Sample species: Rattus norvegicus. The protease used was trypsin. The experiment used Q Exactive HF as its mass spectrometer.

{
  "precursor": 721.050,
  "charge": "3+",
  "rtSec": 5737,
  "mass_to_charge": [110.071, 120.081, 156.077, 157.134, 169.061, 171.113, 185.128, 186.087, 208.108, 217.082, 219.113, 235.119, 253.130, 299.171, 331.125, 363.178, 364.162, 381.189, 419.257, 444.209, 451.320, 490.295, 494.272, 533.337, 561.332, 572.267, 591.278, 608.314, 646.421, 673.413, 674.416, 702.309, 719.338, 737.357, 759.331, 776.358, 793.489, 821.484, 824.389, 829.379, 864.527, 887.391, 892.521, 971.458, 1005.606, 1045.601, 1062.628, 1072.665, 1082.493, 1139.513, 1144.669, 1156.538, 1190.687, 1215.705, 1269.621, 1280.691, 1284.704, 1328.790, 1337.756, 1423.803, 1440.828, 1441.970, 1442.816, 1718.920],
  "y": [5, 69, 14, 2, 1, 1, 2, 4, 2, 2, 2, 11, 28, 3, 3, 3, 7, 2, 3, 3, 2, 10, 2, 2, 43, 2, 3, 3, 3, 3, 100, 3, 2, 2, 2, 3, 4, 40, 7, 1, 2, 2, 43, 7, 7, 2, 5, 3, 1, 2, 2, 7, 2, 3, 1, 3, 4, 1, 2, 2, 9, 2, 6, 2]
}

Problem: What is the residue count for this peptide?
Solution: Number of residues: 17.

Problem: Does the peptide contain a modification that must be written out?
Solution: Yes. The peptide carries the following: a TMTpro tag on the N-terminus.

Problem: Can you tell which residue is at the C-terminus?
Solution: Histidine [H].

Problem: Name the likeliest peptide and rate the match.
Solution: {"[TMTpro]-NAALFALGQFSENLQPH": "99%"}

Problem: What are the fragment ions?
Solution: 110.071 (imm. H) | 120.081 (imm. F) | 156.077 (y1) | 157.134 (internal AL-CO) | 171.113 (internal LG) | 185.128 (internal AL) | 186.087 (internal GQ) | 217.082 (internal SE) | 219.113 (internal FA) | 235.119 (y2-H2O) | 253.130 (y2) | 299.171 (internal LGQ) | 331.125 (internal SEN) | 363.178 (y3-H2O) | 364.162 (y3-NH3) | 381.189 (y3) | 419.257 (b1) | 444.209 (internal SENL) | 490.295 (b2) | 494.272 (y4) | 533.337 (a3) | 561.332 (b3) | 608.314 (y5) | 646.421 (a4) | 674.416 (b4) | 737.357 (y6) | 793.489 (a5) | 821.484 (b5) | 824.389 (y7) | 864.527 (a6) | 892.521 (b6) | 971.458 (y8) | 1005.606 (b7) | 1045.601 (b8-NH3) | 1062.628 (b8) | 1082.493 (y9-NH3) | 1139.513 (y10-NH3) | 1156.538 (y10) | 1190.687 (b9) | 1269.621 (y11) | 1337.756 (b10)

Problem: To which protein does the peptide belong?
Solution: Importin 4 (Predicted), isoform CRA_b (Ipo4, A6KH24), residues 412 to 428 (not unique: other genes encoding it, 1).

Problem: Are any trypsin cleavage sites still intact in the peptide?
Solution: Count: 0.

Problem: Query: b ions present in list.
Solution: b1, b2, b3, b4, b5, b6, b7, b8, b9 and b10.

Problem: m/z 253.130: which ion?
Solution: The identity of the m/z 253.130 peak is y2: the last 2 residues (PH), charge 1+.